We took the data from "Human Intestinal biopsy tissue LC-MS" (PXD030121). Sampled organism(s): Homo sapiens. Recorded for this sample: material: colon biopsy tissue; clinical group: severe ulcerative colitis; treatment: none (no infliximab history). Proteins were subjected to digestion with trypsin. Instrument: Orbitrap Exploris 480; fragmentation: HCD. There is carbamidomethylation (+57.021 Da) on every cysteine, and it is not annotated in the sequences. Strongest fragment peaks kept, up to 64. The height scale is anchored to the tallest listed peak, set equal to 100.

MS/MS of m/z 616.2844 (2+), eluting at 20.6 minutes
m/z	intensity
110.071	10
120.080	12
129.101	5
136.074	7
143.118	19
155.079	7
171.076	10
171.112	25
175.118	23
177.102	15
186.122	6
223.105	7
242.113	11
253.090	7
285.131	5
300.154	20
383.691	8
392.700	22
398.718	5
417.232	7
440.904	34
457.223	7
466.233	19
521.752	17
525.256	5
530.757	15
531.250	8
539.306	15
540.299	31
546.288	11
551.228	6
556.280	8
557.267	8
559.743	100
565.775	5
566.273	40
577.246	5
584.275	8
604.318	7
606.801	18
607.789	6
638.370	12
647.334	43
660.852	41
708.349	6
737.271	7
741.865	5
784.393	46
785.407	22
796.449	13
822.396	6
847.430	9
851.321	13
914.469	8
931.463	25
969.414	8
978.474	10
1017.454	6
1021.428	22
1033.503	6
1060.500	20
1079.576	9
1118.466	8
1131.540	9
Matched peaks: {"y1": 175.118, "y10-NH3++": 551.228, "y10++": 559.743, "y5": 577.246, "y6": 737.271, "y7": 851.321, "y9": 1021.428, "y10": 1118.466}
What it could be:
* IPGLNCCGQGR [very strong, 99%]
Formula: C48H82N18O16S2
Calculated mass: 1230.5598 Da
Mass error: -4.5 ppm
Backbone bonds with an ion: 6 of 10
Protein match: Phospholipase D1 (PLD1, Q13393)
Protein positions: 235-245
Taxon: Homo sapiens
Measured neutral mass: 1230.554 Da
Stretches of unproven order: G3-L4, C7-G10